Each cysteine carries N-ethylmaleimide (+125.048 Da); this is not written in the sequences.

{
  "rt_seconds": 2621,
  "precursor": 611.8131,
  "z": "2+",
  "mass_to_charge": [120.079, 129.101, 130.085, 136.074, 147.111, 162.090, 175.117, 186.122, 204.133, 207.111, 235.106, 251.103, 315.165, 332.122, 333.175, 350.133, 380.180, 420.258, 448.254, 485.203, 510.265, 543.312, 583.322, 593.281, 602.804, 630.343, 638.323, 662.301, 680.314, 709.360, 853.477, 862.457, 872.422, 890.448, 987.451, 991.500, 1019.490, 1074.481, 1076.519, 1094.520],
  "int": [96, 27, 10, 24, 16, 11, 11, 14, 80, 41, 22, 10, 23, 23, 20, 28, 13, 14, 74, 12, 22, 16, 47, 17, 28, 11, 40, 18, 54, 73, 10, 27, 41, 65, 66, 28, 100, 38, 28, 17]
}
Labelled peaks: y1 = 147.111, y2 = 204.133, y3 = 333.175, y5 = 543.312, y6 = 630.343, b4 = 593.281, b5 = 680.314, b7 = 890.448, b8 = 1019.490, b9 = 1076.519, y1-H2O = 129.101, y1-NH3 = 130.085, y2-H2O = 186.122, y3-H2O = 315.165, b5-H2O = 662.301, b6-H2O(2+) = 380.180, a7 = 862.457, a8 = 991.500, parent-H2O(2+) = 602.804, immonium Y = 136.074
Candidate peptides:
1. RSYWSPLEGK: 99%
Elemental formula: C56H83N15O16; Theoretical neutral mass: 1221.6142 Da; Matched intensity: 47%; Bonds covered: 5 of 9; Precursor neutral mass: 1221.612 Da; Stretches of unproven order: R1-W4, P6-L7
Probable second peptide in the scan: FSDYAQTFSR [z=2] - y1 = 175.117, b2 = 235.106, b3 = 350.133, y4 = 510.265, y5 = 638.323, y6 = 709.360, y7 = 872.422, y8 = 987.451, y9 = 1074.481

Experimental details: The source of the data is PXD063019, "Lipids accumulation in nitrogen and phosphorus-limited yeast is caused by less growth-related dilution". Species listed for the study: Yarrowia lipolytica and Rhodotorula toruloides. Recorded for this sample: strain: IFO0880; material: cells; method: label-free data-dependent acquisition, Orbitrap Fusion Lumos. Protease used: trypsin. Which fragmentation method? HCD.